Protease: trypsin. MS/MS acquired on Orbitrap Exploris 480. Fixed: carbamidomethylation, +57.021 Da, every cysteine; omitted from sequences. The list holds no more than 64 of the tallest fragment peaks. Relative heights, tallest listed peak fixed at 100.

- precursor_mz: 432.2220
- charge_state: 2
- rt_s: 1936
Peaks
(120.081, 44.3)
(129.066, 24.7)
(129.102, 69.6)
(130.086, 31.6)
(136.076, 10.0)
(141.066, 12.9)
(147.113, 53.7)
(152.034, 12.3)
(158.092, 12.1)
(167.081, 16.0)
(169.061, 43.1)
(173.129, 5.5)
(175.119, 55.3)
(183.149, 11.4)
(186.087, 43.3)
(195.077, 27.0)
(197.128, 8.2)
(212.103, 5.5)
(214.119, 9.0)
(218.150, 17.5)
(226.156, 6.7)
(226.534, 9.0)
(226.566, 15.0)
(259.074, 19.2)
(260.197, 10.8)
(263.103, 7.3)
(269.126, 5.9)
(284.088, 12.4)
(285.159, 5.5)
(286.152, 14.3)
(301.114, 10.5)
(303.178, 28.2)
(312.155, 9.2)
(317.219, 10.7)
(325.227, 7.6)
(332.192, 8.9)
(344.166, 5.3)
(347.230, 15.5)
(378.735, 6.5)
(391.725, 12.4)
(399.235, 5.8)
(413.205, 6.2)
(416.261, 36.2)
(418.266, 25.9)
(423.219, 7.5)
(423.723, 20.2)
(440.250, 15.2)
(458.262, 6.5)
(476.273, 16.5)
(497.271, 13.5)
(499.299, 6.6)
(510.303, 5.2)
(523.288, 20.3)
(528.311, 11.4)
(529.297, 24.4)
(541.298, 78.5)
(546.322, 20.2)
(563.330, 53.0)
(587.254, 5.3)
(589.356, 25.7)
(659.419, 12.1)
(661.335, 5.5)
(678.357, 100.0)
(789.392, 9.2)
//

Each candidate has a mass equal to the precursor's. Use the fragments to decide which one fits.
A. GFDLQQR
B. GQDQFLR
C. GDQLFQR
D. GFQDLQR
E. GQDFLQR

Answer E: GQDFLQR.

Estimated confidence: confident, 99%
What each peak is: {"immonium F": 120.081, "a2": 158.092, "b2-NH3": 169.061, "y1": 175.119, "b2": 186.087, "b3-NH3": 284.088, "y2-NH3": 286.152, "b3": 301.114, "y2": 303.178, "y3-NH3": 399.235, "y3": 416.261, "prec-H2O++": 423.219, "y4": 563.330, "y5-NH3": 661.335, "y5": 678.357, "y6-NH3": 789.392}
Likely co-fragmented peptide: KPVDTPLQTGLK (3+), giving y1 147.113, b2 226.156, y2 260.197, y3 317.219, y4 418.266, b4 440.250, b5 541.298, y5 546.322